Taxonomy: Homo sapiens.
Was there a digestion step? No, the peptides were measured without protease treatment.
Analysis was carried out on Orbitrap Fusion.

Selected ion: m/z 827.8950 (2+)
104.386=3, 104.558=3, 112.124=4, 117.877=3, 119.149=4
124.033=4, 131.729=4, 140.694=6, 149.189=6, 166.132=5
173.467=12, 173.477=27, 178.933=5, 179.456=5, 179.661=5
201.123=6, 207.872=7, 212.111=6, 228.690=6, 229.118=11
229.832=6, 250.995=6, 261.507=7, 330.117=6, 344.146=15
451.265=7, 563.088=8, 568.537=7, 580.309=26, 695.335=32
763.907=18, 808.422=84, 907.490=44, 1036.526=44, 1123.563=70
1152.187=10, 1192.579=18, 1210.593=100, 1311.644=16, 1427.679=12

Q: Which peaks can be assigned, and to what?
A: y3 = 451.265; y4 = 580.309; y5 = 695.335; y6 = 808.422; y7 = 907.490; y8 = 1036.526; y9 = 1123.563; y10 = 1210.593; y11 = 1311.644; b2 = 229.118; b3 = 344.146; y10-18 = 1192.579; a2 = 201.123

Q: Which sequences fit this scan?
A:
1. IDDTSSEVLDELYR	99%

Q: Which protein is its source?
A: Tumor necrosis factor alpha-induced protein 8 (TNFAIP8, O95379), residues 43 to 56.

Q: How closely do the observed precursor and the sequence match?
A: The computed m/z is 827.8940; the error is therefore +1.3 ppm.

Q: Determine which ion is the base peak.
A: m/z 1210.593 is labelled y10, which refers to the last 10 residues (SSEVLDELYR), charge 1+.

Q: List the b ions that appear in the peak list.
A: b2 and b3.